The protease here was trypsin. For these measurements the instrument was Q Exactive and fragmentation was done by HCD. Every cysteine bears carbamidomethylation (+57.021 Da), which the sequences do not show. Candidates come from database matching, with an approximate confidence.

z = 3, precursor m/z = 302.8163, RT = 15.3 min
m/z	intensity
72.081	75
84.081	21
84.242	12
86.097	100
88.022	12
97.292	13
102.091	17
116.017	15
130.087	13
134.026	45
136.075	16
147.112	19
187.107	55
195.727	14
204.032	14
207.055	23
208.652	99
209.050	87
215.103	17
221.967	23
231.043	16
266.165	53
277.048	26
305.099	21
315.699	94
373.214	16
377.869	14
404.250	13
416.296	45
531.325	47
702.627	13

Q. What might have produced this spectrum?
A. [Acetyl]-MSDDLRK
Match probability: 0.85
Alternative assignments: none

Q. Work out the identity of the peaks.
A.
| m/z | ion |
|---|---|
| 147.11 | y1 |
| 416.30 | y3 |
| 208.65 | y3^2 |
| 531.33 | y4 |
| 266.17 | y4^2 |
| 130.09 | y1-NH3 |
| 84.08 | imm. K-NH3 |
| 86.10 | imm. L/I |